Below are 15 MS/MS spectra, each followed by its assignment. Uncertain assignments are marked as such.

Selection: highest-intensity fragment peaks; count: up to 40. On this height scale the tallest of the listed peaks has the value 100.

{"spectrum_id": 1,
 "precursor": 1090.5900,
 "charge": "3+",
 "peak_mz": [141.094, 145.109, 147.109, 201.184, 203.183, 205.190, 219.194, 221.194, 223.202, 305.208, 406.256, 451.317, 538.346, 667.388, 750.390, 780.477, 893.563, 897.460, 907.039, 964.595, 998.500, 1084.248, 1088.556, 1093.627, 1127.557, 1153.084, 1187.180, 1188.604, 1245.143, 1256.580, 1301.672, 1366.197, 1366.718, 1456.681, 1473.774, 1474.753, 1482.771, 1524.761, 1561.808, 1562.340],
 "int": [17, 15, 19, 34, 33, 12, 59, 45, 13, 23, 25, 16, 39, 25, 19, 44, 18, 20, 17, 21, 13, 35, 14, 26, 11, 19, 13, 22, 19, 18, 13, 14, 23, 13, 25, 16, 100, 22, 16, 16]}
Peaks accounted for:
y1: 451.32
y2: 538.35
y3: 667.39
y4: 780.48
y5: 893.56
y6: 964.60
y7: 1093.63
y11++: 907.04
b1: 406.26
b4: 750.39
b5: 897.46
b6: 998.50
b7: 1127.56
b8: 1256.58
b10: 1456.68
b14++: 1088.56
b15++: 1153.08
b16++: 1188.60
b17++: 1245.14
b18++: 1301.67
b19++: 1366.20
prec-H2O+++: 1084.25
Putative peptide: (itraq8)-TTN(deam)QFTEEAESSLK(itraq8)EAILESK(itraq8) via the M+1 peak (0.65) or (itraq8)-TTNQ(deam)FTEEAESSLK(itraq8)EAILESK(itraq8) via the M+1 peak (0.25)
From protein: ATP synthase subunit alpha, chloroplastic (atpA, A0T0F1)
Residues: 478-498

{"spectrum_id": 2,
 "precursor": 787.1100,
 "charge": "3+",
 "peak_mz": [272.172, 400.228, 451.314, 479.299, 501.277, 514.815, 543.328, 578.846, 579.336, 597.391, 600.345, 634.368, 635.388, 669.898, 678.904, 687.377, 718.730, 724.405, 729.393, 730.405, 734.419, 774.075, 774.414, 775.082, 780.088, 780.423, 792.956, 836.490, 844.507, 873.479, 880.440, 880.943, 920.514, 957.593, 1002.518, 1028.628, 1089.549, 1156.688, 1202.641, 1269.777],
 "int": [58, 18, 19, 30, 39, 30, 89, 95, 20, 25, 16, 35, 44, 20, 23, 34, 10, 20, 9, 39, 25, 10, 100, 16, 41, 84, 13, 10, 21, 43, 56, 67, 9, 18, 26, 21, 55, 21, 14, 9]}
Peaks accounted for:
y2: 272.17
y3: 400.23
y4: 501.28
y5: 600.35
y6: 687.38
y7: 774.41
y8: 873.48
y9: 1002.52
y10: 1089.55
y11: 1202.64
b3: 634.37
b5: 844.51
b6: 957.59
b7: 1028.63
b9: 1156.69
b10: 1269.78
Putative peptide: (itraq8)-DTIPLLAGALSEVSSVTQPR via the M+1 peak (0.99)
From protein: Uncharacterized protein (PTTT1_LOCUS4402, A0A8J9SEB6)
Residues: 331-350

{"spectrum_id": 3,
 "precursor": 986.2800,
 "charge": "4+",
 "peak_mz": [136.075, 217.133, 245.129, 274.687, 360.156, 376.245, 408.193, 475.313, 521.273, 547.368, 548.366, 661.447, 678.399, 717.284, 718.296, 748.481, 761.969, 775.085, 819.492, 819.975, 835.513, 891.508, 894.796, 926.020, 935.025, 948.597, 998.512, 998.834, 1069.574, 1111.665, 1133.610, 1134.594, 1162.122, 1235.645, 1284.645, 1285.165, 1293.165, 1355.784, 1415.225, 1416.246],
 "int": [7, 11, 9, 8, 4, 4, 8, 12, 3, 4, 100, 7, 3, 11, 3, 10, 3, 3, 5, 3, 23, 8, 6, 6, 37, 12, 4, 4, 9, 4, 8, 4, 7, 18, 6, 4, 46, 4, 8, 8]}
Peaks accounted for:
y2: 548.37
y2++: 274.69
y3: 661.45
y4: 748.48
y5: 835.51
y6: 948.60
y7: 1111.67
y9: 1355.78
y9++: 678.40
b1: 376.25
b2: 475.31
b11++: 761.97
b12++: 819.49
b14++: 891.51
b15++: 935.03
b18++: 1069.57
b19++: 1133.61
b20++: 1162.12
b21++: 1235.65
b22++: 1293.17
b24++: 1415.23
b15-H2O++: 926.02
b22-NH3++: 1284.65
int. PF-CO: 217.13
int. PF: 245.13
int. FDP: 360.16
int. PFYL: 521.27
imm. Y: 136.08
Putative peptide: (itraq8)-AVPFLPRPINLDGSSPGDQGFDPFYLSSIPK(itraq8) via the M+2 peak (0.99)
From protein: Protein fucoxanthin chl a/c protein (Lhcr11, B7GAS4)
Residues: 54-84

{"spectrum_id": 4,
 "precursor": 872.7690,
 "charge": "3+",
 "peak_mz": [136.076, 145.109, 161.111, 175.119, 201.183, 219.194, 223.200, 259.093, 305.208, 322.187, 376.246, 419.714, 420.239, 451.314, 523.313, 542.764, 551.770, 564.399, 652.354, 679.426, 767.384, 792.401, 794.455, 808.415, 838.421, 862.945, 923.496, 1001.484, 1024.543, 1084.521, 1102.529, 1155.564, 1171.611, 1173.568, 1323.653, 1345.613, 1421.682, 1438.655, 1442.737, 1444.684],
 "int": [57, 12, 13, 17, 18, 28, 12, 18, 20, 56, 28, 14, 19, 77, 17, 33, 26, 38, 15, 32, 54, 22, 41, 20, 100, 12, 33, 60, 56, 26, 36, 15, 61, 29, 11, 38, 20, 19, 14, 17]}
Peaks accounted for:
y1: 451.31
y2: 564.40
y3: 679.43
y4: 794.46
y5: 923.50
y6: 1024.54
y7: 1171.61
y10: 1442.74
b1: 376.25
b2: 523.31
b3: 652.35
b4: 767.38
b5: 838.42
b6: 1001.48
b7: 1102.53
b8: 1173.57
b10: 1345.61
b11: 1444.68
b7-H2O: 1084.52
b8-H2O: 1155.56
imm. Y: 136.08
Putative peptide: (itraq8)-AFEDAYTAN(deam)GVFTEDDLK(itraq8) via the M+1 peak (0.90)
From protein: Transketolase-like pyrimidine-binding domain-containing protein (PTTT1_LOCUS10508, A0A8J9SH34)
Residues: 323-340

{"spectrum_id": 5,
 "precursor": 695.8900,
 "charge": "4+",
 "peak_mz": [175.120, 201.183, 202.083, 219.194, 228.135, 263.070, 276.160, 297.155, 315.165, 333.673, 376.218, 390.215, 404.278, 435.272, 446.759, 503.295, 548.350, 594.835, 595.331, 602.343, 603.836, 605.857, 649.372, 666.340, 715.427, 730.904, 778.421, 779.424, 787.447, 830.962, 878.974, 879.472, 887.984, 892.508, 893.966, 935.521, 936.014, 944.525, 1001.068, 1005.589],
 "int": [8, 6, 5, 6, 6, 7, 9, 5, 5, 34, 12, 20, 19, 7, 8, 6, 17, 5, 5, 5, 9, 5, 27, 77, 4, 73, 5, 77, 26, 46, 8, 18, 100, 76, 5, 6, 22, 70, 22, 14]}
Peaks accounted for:
y1: 175.12
y3: 435.27
y4: 548.35
y7++: 605.86
y8++: 649.37
y9++: 730.90
y10++: 787.45
y11++: 830.96
y12++: 887.98
y13++: 944.53
y14++: 1001.07
b1: 404.28
b3: 666.34
b4: 779.42
b5: 892.51
b6: 1005.59
y12-H2O++: 878.97
y12-NH3++: 879.47
y13-H2O++: 935.52
y13-NH3++: 936.01
b3-CH4SO: 602.34
b4-CH4SO: 715.43
int. NS: 202.08
int. IN: 228.14
int. M(ox)D: 263.07
int. INS-H2O: 297.16
int. INS: 315.17
Putative peptide: (itraq8)-VM(ox)DLIINSLYSDK(itraq8)DIFLR via the M+1 peak (0.99)
From protein: Heat shock protein Hsp90 (HSP90, B7GEF7)
Residues: 70-87

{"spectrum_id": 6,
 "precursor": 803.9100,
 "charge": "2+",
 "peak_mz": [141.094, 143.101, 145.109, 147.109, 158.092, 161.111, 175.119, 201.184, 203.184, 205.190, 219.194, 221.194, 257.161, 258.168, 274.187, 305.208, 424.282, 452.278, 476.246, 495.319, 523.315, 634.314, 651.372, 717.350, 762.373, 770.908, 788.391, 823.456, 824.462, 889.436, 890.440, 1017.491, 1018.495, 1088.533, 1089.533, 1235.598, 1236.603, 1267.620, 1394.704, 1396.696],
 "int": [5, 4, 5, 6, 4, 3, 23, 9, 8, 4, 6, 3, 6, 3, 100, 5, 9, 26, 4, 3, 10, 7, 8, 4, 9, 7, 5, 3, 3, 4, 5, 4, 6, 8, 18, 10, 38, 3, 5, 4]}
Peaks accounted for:
y1: 175.12
y2: 274.19
y4: 476.25
y6: 634.31
b1: 452.28
b2: 523.32
b3: 651.37
b5: 823.46
y1-NH3: 158.09
y2-NH3: 257.16
y7-CH4SO: 717.35
y8-CH4SO: 788.39
y9-CH4SO: 889.44
y10-CH4SO: 1017.49
y11-CH4SO: 1088.53
a1: 424.28
a2: 495.32
b5 iso1: 824.46
y9-CH4SO iso1: 890.44
y10-CH4SO iso1: 1018.50
y11-CH4SO iso1: 1089.53
Putative peptide: (itraq8)-FAQTAM(ox)GTSDVR via the M+3 peak (0.99)
From protein: 60S ribosomal protein L31 (PTTT1_LOCUS38101, A0A8J9TTG2)
Residues: 42-53

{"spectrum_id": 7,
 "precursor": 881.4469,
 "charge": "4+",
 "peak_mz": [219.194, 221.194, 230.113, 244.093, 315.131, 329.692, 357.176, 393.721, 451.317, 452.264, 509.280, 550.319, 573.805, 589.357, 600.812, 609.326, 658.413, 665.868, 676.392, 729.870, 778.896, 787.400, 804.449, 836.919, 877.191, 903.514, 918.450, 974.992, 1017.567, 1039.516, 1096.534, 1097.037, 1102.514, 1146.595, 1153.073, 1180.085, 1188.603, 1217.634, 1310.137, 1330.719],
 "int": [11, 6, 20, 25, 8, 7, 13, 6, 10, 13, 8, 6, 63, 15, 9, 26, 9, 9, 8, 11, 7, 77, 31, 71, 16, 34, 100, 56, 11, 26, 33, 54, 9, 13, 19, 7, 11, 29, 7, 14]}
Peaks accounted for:
y1: 451.32
y6++: 550.32
y9++: 729.87
y11++: 836.92
y12++: 918.45
y13++: 974.99
y14++: 1039.52
y15++: 1096.53
y16++: 1153.07
y17++: 1188.60
y19++: 1310.14
b3: 589.36
b4: 676.39
b5: 804.45
b6: 903.51
b7: 1017.57
b8: 1146.60
b9: 1217.63
b10: 1330.72
y17-NH3++: 1180.09
int. NE: 244.09
int. NEA: 315.13
int. LNE: 357.18
y15++ iso1: 1097.04
Putative peptide: (itraq8)-GNLSQVNEALNELYVDDEDYESLRK(itraq8) via the M+1 peak (0.99)
From protein: Clathrin heavy chain (CHC, B7G4Y3)
Residues: 1470-1494

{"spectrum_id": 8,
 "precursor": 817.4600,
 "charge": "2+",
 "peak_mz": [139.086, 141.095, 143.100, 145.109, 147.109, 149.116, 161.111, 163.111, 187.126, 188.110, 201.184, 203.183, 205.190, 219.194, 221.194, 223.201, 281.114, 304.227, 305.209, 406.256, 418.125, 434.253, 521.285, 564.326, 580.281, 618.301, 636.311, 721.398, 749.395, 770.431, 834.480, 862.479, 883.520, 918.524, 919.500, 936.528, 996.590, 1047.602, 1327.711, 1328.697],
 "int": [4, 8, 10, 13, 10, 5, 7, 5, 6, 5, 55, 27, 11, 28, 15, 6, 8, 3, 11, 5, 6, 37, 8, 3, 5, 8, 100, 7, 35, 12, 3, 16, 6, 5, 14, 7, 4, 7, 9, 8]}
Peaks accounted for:
y2: 281.11
y4: 770.43
y5: 883.52
y6: 996.59
b1: 434.25
b2: 521.29
b3: 636.31
b4: 749.40
b5: 862.48
b6: 919.50
b3-H2O: 618.30
a1: 406.26
a4: 721.40
a5: 834.48
intact tag: 305.21
Putative peptide: (itraq8)-ESDILGK(itraq8)FD via the M+2 peak (0.99)
From protein: Uncharacterized protein (PTTT1_LOCUS29696, A0A8J9S7N3)
Residues: 88-96

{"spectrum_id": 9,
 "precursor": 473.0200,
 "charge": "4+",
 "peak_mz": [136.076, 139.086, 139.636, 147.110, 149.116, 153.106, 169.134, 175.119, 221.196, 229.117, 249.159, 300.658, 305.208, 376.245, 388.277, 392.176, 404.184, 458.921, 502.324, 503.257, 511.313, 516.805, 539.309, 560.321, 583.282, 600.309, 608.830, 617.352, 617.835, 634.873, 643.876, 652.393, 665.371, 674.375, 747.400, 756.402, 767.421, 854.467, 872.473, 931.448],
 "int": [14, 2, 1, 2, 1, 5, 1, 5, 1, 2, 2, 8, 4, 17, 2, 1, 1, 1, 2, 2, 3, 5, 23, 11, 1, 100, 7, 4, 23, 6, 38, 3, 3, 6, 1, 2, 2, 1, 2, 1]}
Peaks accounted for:
y1: 175.12
y3: 404.18
y4: 503.26
y5: 600.31
y5++: 300.66
y6++: 516.81
y7++: 560.32
y8++: 617.84
y9++: 674.38
b1: 376.25
b2: 539.31
b3: 652.39
b4: 767.42
b6++: 643.88
y5-NH3: 583.28
y8-H2O++: 608.83
y9-H2O++: 665.37
y10-NH3++: 747.40
b6-H2O++: 634.87
a2: 511.31
int. LD: 229.12
int. YLD: 392.18
imm. Y: 136.08
intact tag: 305.21
Putative peptide: (itraq8)-AYLDSK(itraq8)PVNDR via the M+3 peak (0.99)
From protein: Uncharacterized protein (PTTT1_LOCUS8106, A0A8J9X3R4)
Residues: 23-33

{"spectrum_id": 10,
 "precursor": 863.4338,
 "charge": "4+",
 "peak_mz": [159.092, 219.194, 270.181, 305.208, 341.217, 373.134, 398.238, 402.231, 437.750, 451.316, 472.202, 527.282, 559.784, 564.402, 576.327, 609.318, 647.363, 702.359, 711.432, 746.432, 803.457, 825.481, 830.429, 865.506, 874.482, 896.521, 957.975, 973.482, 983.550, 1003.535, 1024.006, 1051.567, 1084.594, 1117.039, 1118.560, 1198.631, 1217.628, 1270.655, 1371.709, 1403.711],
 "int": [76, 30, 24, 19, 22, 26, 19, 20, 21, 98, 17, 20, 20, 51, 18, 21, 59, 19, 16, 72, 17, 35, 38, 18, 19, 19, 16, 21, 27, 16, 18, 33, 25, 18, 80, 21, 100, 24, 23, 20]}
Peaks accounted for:
y1: 451.32
y2: 564.40
y3: 711.43
y4: 825.48
y5: 896.52
y6: 983.55
y7: 1084.59
y9: 1270.66
y10: 1371.71
y16++: 973.48
y17++: 1024.01
y18++: 1117.04
b3: 576.33
b4: 647.36
b5: 746.43
b6: 803.46
b7: 874.48
b8: 1003.54
b9: 1118.56
b10: 1217.63
b11: 1403.71
int. VAV: 270.18
int. GAQ(deam)D: 373.13
imm. W: 159.09
Putative peptide: (itraq8)-GDVAVGAQ(deam)DVWTQGNGAFTGETSANM(ox)LK(itraq8) via the M+1 peak (0.90)
From protein: Triosephosphate isomerase/glyceraldehyde-3-phosphate dehydrogenase (TPI-GapC3, Q9LE93)
Residues: 82-109

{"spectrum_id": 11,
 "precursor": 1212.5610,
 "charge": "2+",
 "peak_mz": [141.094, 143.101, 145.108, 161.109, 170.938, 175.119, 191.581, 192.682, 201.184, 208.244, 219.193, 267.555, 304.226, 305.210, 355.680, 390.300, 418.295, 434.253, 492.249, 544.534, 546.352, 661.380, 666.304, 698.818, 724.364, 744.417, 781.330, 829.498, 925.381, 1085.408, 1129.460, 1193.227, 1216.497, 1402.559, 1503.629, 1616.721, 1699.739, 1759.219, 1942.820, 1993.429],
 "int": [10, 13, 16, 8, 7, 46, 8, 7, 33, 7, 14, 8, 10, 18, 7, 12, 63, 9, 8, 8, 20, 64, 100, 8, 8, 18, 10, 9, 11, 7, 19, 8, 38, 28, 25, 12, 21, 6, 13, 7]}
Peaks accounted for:
y1: 175.12
y4: 492.25
y6: 666.30
y7: 781.33
y9: 925.38
y11: 1129.46
y12: 1216.50
y14: 1402.56
y15: 1503.63
y16: 1616.72
b1: 418.30
b2: 546.35
b3: 661.38
y17-CH4SO: 1699.74
y19-CH4SO: 1942.82
b4-CH4SO: 744.42
a1: 390.30
intact tag: 305.21
Putative peptide: (itraq8)-LQN(deam)M(ox)ITGESGFGSDSSSTER (0.90)
From protein: Uncharacterized protein (PTTT1_LOCUS30580, A0A8J9X5B4)
Residues: 128-147

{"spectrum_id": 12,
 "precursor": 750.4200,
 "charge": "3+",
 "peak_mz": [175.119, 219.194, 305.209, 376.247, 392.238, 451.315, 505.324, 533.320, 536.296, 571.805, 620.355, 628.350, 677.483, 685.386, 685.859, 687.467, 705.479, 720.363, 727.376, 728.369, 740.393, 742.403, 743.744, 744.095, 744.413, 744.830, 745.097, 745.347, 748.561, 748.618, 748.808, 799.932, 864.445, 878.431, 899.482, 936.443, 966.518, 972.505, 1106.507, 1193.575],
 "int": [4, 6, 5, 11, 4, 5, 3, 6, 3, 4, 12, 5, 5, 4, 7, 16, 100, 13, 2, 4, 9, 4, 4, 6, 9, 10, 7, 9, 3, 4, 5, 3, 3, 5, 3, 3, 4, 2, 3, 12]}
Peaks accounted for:
y1: 451.32
b2: 505.32
b7++: 536.30
b8++: 571.81
b9++: 628.35
b10++: 685.86
b11++: 742.40
b12++: 799.93
b14++: 899.48
prec-NH3+++: 744.41
intact tag: 305.21
Putative peptide: (itraq8)-TVVTDHNAIDLDQAK(itraq8) via the M+1 peak (0.75)

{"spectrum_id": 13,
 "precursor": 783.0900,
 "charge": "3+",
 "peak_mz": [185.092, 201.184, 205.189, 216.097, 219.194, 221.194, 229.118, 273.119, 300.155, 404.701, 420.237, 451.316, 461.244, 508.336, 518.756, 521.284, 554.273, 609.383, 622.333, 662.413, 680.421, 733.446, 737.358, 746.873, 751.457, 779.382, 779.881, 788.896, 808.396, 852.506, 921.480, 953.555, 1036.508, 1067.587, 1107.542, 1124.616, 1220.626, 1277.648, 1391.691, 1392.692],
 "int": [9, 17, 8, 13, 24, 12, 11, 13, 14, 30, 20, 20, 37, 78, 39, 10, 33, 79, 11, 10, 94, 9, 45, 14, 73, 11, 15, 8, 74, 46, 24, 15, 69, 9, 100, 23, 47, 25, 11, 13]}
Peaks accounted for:
y1: 451.32
y2: 508.34
y3: 609.38
y4: 680.42
y5: 751.46
y6: 852.51
y7: 953.56
y8: 1067.59
y9: 1124.62
b1: 420.24
b2: 521.28
b3: 622.33
b4: 737.36
b5: 808.40
b6: 921.48
b7: 1036.51
b8: 1107.54
b9: 1220.63
b10: 1277.65
b11: 1391.69
y4-H2O: 662.41
y5-H2O: 733.45
int. NT: 216.10
int. LD: 229.12
int. GNT: 273.12
int. DAL: 300.16
b11 iso1: 1392.69
Putative peptide: (itraq8)-DTTDALDALGNTTAATGK(itraq8) via the M+3 peak (0.99)
From protein: H(+)-exporting diphosphatase (vppIb, Q3LEI9)
Residues: 16-33

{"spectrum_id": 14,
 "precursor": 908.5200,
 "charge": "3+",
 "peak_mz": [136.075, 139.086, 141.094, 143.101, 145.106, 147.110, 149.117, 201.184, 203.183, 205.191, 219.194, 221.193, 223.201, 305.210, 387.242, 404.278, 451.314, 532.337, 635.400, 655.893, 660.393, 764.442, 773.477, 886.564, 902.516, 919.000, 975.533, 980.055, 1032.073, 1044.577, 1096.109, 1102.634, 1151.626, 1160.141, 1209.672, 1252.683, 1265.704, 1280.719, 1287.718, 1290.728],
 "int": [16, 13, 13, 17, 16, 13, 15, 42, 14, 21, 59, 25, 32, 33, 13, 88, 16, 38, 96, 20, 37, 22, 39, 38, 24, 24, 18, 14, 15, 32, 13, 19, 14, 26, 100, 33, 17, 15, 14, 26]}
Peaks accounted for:
y1: 451.31
y3: 635.40
y4: 764.44
y7++: 655.89
y11++: 919.00
y12++: 975.53
y13++: 1032.07
y14++: 1096.11
y15++: 1160.14
b1: 404.28
b2: 532.34
b3: 660.39
b4: 773.48
b5: 886.56
b7: 1102.63
b8: 1265.70
b12++: 980.06
b13++: 1044.58
y15-NH3++: 1151.63
prec-NH3+++: 902.52
imm. Y: 136.08
intact tag: 305.21
Putative peptide: (itraq8)-VQQLISEYFGGK(itraq8)EPSK(itraq8) via the M+1 peak (0.99)
From protein: BiP (Q41074)
Residues: 373-388

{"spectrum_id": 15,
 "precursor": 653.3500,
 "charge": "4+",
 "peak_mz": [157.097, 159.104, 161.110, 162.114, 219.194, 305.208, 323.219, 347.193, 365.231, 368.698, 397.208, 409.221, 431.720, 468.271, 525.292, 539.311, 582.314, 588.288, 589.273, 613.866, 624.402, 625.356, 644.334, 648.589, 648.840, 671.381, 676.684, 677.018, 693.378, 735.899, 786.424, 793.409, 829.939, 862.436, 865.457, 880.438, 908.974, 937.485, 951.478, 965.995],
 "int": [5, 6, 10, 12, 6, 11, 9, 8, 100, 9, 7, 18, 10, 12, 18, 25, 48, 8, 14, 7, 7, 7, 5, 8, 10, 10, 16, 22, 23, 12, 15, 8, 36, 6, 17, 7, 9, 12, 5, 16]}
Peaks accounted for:
y6: 693.38
y6++: 347.19
y8++: 613.87
y9++: 671.38
y10++: 735.90
y11++: 786.42
y12++: 829.94
y13++: 865.46
y14++: 908.97
y15++: 937.49
y16++: 966.00
y16+++: 644.33
y17+++: 676.68
b1: 468.27
b2: 525.29
b3: 582.31
b6: 793.41
b7: 880.44
b8: 951.48
b7-H2O: 862.44
prec-H2O++++: 648.59
prec-NH3++++: 648.84
y17+++ iso1: 677.02
Putative peptide: (itraq8)-YGGPGGSASTEDK(itraq8)TPNGHLR via the M+1 peak (0.99)
From protein: Plant heme peroxidase family profile domain-containing protein (PHATRDRAFT_47395, B7G386)
Residues: 175-194

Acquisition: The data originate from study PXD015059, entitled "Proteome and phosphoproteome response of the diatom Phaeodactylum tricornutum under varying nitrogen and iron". The sample was obtained from Phaeodactylum tricornutum. Proteins were proteolysed with trypsin. The peptides were measured on LTQ Orbitrap Velos.